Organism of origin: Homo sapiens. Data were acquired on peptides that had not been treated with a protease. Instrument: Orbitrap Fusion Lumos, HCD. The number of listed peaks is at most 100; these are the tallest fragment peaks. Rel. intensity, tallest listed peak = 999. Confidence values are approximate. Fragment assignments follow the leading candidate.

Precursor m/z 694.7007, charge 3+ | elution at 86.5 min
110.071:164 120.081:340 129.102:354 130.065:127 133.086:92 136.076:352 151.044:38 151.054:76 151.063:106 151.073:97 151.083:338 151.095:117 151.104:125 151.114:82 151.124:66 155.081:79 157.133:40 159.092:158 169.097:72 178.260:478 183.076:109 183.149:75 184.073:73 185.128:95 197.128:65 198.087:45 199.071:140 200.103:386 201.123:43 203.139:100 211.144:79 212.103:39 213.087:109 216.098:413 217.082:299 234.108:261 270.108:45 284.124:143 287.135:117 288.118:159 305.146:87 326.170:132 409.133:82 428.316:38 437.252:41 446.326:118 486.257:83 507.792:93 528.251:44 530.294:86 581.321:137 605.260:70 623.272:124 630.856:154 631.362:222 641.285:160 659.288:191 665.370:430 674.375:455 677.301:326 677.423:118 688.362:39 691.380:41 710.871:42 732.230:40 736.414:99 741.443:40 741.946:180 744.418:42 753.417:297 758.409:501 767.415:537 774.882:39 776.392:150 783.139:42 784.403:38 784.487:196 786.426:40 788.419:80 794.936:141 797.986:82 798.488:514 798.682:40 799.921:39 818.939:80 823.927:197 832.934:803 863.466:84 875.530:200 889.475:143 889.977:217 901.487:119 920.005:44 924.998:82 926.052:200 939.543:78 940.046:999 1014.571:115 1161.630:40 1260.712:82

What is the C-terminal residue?
Serine (S).

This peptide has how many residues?
18 residues.

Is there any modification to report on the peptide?
No, there is none to report.

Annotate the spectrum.
234.108 -> y2 +QS; 305.146 -> y3 +A; 211.144 -> b2 +LP; 326.170 -> b3 +D; 901.487 -> b8; 1014.571 -> b9 +I; 507.792 -> b9++; 1161.630 -> b10 +F; 581.321 -> b10++; 1260.712 -> b11 +V; 630.856 -> b11++; 674.375 -> b12++ +S; 767.415 -> b13++ +W; 832.934 -> b14++ +M; 889.475 -> b15++ +I; 924.998 -> b16++ +A; 216.098 -> y2-H2O; 217.082 -> y2-NH3; 287.135 -> y3-H2O; 288.118 -> y3-NH3; 758.409 -> b13-H2O++; 823.927 -> b14-H2O++; 183.149 -> a2; 110.071 -> Imm-H; 120.081 -> Imm-F; 159.092 -> Imm-W; 631.362 -> b11++ isotope; 889.977 -> b15++ isotope

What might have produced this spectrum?
LPDPKNVHIFVSWMIAQS
P(correct): 0.99

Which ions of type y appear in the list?
y2 and y3.

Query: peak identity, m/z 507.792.
Ion: b9++. m/z: 507.792. Corresponds to the first 9 residues (LPDPKNVHI), charge 2+.

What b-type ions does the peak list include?
b2, b3, b8, b9, b10, b11, b12, b13, b14, b15 and b16.